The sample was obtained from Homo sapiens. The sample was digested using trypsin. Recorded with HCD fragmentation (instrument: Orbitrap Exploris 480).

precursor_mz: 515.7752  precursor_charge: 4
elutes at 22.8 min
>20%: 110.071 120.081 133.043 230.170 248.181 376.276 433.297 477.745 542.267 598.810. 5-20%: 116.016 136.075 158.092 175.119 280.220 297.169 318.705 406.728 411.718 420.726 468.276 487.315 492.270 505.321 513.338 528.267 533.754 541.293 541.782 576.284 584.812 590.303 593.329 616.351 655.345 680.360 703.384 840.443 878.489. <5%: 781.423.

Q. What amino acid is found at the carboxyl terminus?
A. Lysine [K].

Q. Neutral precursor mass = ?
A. The m/z less the proton mass (1.00728), all multiplied by 4, is 2059.072 Da.

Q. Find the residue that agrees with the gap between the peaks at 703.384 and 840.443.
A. The separation is 137.059, consistent with histidine (H) at residue mass 137.059.

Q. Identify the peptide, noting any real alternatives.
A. [TMT6plex]-EGLSSHNELLASC[Carbamidomethyl]GK[TMT6plex]
Posterior probability: 99%

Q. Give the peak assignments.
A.
376.276 → y1
433.297 → y2
593.329 → y3
297.169 → y3 2+
680.360 → y4
616.351 → b4
703.384 → b5
840.443 → b6
420.726 → b6 2+
477.745 → b7 2+
542.267 → b8 2+
598.810 → b9 2+
411.718 → b6-H2O 2+
533.754 → b8-NH3 2+
110.071 → H immonium
133.043 → C(cam) immonium
230.170 → whole tag